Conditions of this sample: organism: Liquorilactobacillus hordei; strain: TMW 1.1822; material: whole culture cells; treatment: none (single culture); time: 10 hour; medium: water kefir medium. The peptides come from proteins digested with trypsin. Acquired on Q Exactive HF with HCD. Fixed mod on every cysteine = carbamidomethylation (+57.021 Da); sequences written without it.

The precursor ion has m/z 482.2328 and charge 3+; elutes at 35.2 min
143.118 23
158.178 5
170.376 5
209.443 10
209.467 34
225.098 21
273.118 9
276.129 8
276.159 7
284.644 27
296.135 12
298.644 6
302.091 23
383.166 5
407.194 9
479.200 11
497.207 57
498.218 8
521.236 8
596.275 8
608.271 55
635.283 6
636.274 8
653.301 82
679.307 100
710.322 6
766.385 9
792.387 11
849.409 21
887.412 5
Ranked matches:
  SHASNVGIASNMEK (confidence 99%)
Molecular formula: C58H97N19O22S
Monoisotopic mass: 1443.6776 Da
Precursor error: -0.7 ppm
Explained intensity: 74%
Protein match: Phosphoglycerate kinase (pgk, A0A3Q8C902)
Residues: 157-170
Taxon: Liquorilactobacillus hordei
Observed mass: 1443.677 Da
Explained peaks: 225.098 is b2, 273.118 is internal ASN, 276.159 is y2, 296.135 is b3, 298.644 is b6²⁺, 383.166 is b4, 407.194 is y3, 479.200 is b5-H2O, 497.207 is b5, 521.236 is y4, 596.275 is b6, 608.271 is y5, 635.283 is b7-H2O, 636.274 is b7-NH3, 653.301 is b7, 679.307 is y6, 766.385 is b8, 792.387 is y7, 849.409 is y8